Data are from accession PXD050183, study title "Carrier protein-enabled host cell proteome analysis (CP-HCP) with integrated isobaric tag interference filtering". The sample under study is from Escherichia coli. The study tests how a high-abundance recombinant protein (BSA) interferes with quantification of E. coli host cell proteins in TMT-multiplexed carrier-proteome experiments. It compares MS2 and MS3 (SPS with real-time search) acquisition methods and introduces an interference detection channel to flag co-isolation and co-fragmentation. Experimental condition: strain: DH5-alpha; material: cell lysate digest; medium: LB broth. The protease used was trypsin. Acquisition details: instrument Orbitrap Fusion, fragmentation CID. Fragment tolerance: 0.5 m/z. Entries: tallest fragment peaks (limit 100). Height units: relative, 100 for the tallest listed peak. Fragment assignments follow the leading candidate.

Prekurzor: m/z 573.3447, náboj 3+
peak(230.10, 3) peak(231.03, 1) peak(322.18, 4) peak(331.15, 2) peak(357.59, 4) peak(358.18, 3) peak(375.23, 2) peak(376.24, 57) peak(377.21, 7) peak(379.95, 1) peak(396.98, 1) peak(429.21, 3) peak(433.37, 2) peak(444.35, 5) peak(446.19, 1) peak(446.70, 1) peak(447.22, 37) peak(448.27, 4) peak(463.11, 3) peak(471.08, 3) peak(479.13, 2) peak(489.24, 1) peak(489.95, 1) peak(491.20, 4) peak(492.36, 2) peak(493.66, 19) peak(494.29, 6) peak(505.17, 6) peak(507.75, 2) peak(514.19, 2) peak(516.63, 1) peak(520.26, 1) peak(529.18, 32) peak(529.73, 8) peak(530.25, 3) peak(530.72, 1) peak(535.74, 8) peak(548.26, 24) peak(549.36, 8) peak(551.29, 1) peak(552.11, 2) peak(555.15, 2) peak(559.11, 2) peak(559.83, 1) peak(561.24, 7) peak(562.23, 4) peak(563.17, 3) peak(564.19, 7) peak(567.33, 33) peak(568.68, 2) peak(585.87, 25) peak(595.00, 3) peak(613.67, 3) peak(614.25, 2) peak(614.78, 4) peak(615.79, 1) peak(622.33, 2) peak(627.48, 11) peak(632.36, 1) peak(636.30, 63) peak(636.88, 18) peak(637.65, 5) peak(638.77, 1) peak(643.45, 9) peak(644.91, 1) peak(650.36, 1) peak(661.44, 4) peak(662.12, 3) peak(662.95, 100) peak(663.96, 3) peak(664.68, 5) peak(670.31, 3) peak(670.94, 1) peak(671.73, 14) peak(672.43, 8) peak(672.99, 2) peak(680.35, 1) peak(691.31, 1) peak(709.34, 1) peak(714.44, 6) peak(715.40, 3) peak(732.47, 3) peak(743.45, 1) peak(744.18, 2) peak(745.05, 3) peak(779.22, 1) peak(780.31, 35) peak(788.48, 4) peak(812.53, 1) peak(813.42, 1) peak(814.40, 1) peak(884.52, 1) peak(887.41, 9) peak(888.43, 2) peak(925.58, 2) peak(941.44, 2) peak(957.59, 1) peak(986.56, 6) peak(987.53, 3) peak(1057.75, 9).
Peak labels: y_1 +K[TMT6plex] 376.24 | y_2 +A 447.22 | y_3 +T 548.26 | y_4 +L 661.44 | y_5 +A 732.47 | b_5 788.48 | b_6 +V 887.41 | b_6^2+ 444.35 | b_7 +V 986.56 | b_7^2+ 493.66 | b_8 +A 1057.75 | b_8^2+ 529.18 | b_9^2+ +L 585.87 | b_10^2+ +T 636.30 | y_4-18 643.45 | y_5-18 714.44 | b_10-18^2+ 627.48 | b_11-18^2+ 662.95 | b_11^2+ or y_11-18^2+ 671.73 | p-18^3+ 567.33 | y_1 13C 377.21 | y_2 13C 448.27 | y_3 13C 549.36 | b_6 13C 888.43 | b_7 13C 987.53
Leading candidate: [TMT6plex]-QISDDVVALTAK[TMT6plex]
Conf.: 0.99
Not ruled out: nothing close
Molecular formula: C70[13C]8H134N16[15N]2O24
Precursor mass error: +5.5 ppm
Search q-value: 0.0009
From protein: D-2-hydroxyglutarate dehydrogenase (ydiJ, P77748)
Taxon: Escherichia coli
Measured neutral mass: 1717.012 Da
Residues the ladder does not order: Q1-D5